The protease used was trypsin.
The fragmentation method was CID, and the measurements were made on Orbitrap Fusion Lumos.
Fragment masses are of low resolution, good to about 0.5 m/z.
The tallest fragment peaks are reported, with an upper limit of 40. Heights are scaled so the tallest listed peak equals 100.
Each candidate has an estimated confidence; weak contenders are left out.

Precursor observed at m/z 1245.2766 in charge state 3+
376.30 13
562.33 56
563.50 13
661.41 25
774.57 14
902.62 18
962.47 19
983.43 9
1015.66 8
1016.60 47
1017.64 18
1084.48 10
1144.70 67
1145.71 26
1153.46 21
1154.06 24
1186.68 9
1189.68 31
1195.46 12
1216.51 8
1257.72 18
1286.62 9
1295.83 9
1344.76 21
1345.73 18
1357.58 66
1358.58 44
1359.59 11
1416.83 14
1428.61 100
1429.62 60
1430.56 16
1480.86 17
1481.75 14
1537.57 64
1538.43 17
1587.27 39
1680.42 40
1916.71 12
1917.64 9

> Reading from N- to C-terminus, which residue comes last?
K, lysine.

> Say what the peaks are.
y1: 376.30
y2: 562.33
y3: 661.41
y4: 774.57
y6: 1016.60
y7: 1144.70
y8: 1257.72
y9: 1344.76
y17^2+: 1154.06
b6: 983.43
b7: 1084.48
b9: 1357.58
b10: 1428.61
b14: 1916.71
b15^2+: 1015.66
b18^2+: 1195.46
b20^2+: 1295.83
b22^2+: 1416.83
b23^2+: 1480.86
b24^2+: 1537.57
b18-H2O^2+: 1186.68
b20-H2O^2+: 1286.62
a8: 1216.51
y5 or b13^2+: 902.62
y2 isotope: 563.50
y6 isotope: 1017.64
y7 isotope: 1145.71
y9 isotope: 1345.73
b9 isotope: 1358.58
b10 isotope: 1429.62
b14 isotope: 1917.64

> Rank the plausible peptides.
  (tmt)-YMNC(cam)GQTC(cam)IAPDYILC(cam)EASLQNQIVWK(tmt) (99%)

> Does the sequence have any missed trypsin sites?
None were missed.

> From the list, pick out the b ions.
b6, b7, b9, b10, b14, b15, b18, b20, b22, b23 and b24.

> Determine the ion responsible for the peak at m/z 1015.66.
The peak at m/z 1015.66 is the ion b15^2+, which here means the first 15 residues (YMNCGQTCIAPDYIL), charge 2+.

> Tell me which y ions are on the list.
y1, y2, y3, y4, y6, y7, y8, y9 and y17.